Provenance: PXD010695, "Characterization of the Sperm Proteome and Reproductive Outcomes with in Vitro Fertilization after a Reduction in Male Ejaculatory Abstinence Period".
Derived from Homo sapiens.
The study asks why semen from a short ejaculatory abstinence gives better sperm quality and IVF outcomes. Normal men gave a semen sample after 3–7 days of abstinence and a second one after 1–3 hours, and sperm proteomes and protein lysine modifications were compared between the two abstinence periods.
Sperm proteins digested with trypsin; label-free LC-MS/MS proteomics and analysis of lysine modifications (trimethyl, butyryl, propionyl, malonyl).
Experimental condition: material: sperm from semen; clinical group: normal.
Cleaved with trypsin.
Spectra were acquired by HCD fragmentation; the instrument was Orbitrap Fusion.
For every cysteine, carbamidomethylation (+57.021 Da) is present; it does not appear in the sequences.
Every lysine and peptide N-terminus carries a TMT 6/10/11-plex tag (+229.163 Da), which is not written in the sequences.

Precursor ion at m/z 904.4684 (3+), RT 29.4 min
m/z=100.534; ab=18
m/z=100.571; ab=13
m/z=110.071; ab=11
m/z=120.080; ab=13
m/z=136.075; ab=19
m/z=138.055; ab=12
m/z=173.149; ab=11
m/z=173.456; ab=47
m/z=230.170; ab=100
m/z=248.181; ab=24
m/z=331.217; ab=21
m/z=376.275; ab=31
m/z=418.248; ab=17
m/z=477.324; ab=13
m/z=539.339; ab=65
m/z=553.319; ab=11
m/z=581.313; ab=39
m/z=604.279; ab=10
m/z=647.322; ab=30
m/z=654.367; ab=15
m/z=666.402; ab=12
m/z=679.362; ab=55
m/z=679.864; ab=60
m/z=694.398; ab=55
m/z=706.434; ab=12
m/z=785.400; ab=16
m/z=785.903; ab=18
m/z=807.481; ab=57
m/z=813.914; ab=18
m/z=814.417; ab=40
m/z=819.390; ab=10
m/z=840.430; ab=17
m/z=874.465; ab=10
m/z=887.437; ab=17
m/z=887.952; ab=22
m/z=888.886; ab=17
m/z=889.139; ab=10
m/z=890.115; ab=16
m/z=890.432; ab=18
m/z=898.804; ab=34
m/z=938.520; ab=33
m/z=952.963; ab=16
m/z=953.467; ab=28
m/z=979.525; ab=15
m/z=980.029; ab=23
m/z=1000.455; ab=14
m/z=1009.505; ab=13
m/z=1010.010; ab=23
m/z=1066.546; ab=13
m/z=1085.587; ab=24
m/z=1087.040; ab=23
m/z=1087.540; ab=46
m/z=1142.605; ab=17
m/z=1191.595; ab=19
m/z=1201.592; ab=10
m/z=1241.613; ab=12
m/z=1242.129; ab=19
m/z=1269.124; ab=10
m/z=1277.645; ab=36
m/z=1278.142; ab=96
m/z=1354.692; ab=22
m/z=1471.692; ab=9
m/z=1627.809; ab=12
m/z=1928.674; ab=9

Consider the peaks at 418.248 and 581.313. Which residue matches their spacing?
The gap equals 163.065 and corresponds to tyrosine (Y), which has a residue mass of 163.063.

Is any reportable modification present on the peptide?
No modifications to list.

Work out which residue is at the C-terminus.
Lysine, symbol K.

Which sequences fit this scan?
TSYIIMFGPDKCGEDYK (fairly high)

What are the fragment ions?
230.170 = tag ion, 539.339 = y2, 679.864 = y7 2+ isotope, 807.481 = b5, 694.398 = b4, 679.362 = y7 2+, 1087.540 = b15 2+ isotope, 581.313 = b3, 898.804 = prec-NH3 3+, 938.520 = b6, 376.275 = y1, 953.467 = y12 2+ isotope, 1085.587 = b7, 1010.010 = y13 2+ isotope, 1087.040 = b15 2+, 1354.692 = b10, 331.217 = b1, 136.075 = imm. Y, 813.914 = y10 2+, 785.903 = y9 2+ isotope, 418.248 = b2, 1142.605 = b8, 840.430 = y5, 887.437 = y11 2+, 952.963 = y12 2+, 785.400 = y9 2+, 654.367 = y3, 1000.455 = y6, 120.080 = imm. F, 1009.505 = y13 2+, 666.402 = a4, 553.319 = a3

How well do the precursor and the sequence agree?
The theoretical m/z is 904.4724, which gives an error of -4.5 ppm.

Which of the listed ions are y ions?
y1, y2, y3, y5, y6, y7, y9, y10, y11, y12 and y13.

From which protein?
Calmegin (CLGN, O14967), residues 174 to 190.